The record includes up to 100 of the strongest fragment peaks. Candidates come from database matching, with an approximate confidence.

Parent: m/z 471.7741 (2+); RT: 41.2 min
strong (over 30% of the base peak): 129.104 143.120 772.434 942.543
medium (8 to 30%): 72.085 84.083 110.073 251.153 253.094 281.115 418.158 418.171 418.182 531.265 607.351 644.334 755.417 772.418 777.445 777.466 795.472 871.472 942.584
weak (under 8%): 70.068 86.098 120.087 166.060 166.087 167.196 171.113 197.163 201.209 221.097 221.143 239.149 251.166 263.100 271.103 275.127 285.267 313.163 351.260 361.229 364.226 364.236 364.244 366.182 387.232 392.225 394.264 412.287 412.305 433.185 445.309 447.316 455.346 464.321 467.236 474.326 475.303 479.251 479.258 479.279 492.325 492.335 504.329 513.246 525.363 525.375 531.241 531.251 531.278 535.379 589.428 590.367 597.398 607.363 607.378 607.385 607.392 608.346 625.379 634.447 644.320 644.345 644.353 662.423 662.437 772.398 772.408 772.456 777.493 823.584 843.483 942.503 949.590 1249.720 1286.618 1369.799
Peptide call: AVKIIHDF [almost certain, 99%]
PTMs: none | Precursor mass error: +0.2 ppm | Matched intensity: 45% | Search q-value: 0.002 | From protein: Replication protein A 14 kDa subunit (RPA3, P35244) | Protein's organism: Homo sapiens | Order taken from the database: A1-V2
Peaks accounted for: 86.10 imm L/I, 110.07 imm H, 143.12 a2, 166.09 y1, 171.11 b2, 263.10 y2-H2O, 281.12 y2, 364.24 internal IIH, 412.29 b4, 418.17 y3, 479.26 internal IIHD, 513.25 y4-H2O, 525.38 b5, 531.25 y4, 644.35 y5, 662.44 b6, 755.42 y6-NH3, 772.43 y6, 777.47 b7, 942.54 precursor

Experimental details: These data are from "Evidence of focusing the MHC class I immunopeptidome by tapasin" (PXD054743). The material is from Homo sapiens. Recorded for this sample: strain: LCL 721.220; material: B-lymphoblast cell line; genotype: HLA-B*44:02 with tapasin; extract: MHC class I immunoaffinity purified peptides, acid eluted; fraction: 1. No protease digestion was performed before the peptides were measured. Mass spectrometer: TripleTOF 5600.